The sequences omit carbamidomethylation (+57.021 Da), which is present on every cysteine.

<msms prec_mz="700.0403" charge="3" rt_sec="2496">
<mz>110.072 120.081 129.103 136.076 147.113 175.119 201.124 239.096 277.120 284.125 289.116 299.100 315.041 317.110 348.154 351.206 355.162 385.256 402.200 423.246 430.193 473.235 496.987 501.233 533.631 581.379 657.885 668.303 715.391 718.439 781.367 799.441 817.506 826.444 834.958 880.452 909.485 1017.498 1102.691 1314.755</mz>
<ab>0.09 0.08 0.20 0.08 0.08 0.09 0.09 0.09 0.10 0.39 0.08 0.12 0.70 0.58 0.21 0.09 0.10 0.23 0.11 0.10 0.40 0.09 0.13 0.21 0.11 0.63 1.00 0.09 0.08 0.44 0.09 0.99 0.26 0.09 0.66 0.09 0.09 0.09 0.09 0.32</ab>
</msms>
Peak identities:
175.119 y1+ +R
385.256 y3+ +PI
581.379 y5+ +PV
718.439 y6+ +H
817.506 y7+ +V
1314.755 y12+
657.885 y12++
715.391 y13++ +D
799.441 y15++ +PA
834.958 y16++ +A
317.110 b3+ +DSN
430.193 b4+ +I
501.233 b5+ +A
351.206 y6-NH3++
826.444 y16-NH3++
299.100 b3-H2O+
289.116 a3+
402.200 a4+
473.235 a5+
284.125 internal PAD
355.162 internal APAD
110.072 imm(H)
Putative peptide: DSNIAPADPDTAIVHPVPIR
Certainty: very high, 99%
Next best: n/a
Modifications: none
Elemental formula: C92H148N26O30
Calculated monoisotopic mass: 2097.0855 Da
Precursor mass error: +6.5 ppm
Intensity explained: 74%
Protein match: RalBP1-associated Eps domain-containing protein 1 (REPS1, Q96D71)
Observed mass: 2097.099 Da
Order not fixed by the main ion series: D1-N3, P6-A7, P9-I13, P16-V17, P18-I19

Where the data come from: The specimen is from Homo sapiens. Ions fragmented via HCD.